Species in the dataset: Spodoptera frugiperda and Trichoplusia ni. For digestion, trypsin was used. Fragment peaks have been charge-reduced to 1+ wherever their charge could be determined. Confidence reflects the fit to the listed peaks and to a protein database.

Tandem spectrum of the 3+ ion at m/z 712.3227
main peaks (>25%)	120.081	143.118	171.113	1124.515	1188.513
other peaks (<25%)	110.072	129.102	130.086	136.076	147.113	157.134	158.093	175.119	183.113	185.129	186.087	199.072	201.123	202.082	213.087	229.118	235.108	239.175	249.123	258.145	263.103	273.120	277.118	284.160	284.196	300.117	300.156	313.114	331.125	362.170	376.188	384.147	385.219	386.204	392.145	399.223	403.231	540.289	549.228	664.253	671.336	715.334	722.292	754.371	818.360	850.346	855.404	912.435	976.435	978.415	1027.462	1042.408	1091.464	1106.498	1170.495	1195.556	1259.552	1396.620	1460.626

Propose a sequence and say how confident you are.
{"VALDFESNAPDSAM(ox)MHQQK": 0.95}

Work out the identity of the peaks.
110.07 (H immonium), 120.08 (F immonium), 129.10 (y1-H2O), 130.09 (y1-NH3), 143.12 (a2), 147.11 (y1), 157.13 (internal AL-CO), 158.09 (internal NA-CO), 171.11 (b2), 185.13 (internal AL), 186.09 (internal NA), 201.12 (internal LD-CO), 202.08 (internal SN), 213.09 (internal PD), 229.12 (internal LD), 235.11 (internal DF-CO), 249.12 (internal FE-CO), 258.15 (y2-NH3), 263.10 (internal DF), 273.12 (internal SNA), 277.12 (internal FE), 284.20 (b3), 300.12 (internal PDS), 300.16 (internal ALD), 313.11 (internal ESN-H2O), 331.13 (internal ESN), 376.19 (internal LDF), 385.22 (y3-H2O), 386.20 (y3-NH3), 392.15 (internal DFE), 399.22 (b4), 403.23 (y3), 540.29 (y4), 671.34 (y5), 754.37 (y6-CH4SO), 818.36 (y6), 912.44 (y8-CH4SO), 976.44 (y8), 1027.46 (y9-CH4SO), 1091.46 (y9), 1124.52 (y10-CH4SO), 1170.50 (y10-H2O), 1188.51 (y10), 1195.56 (y11-CH4SO), 1259.55 (y11), 1396.62 (y13-CH4SO), 1460.63 (y13)

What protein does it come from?
Caspase-1 (P89116, Spodoptera frugiperda), residues 260 to 278.

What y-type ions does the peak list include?
y1, y3, y4, y5, y6, y8, y9, y10, y11 and y13.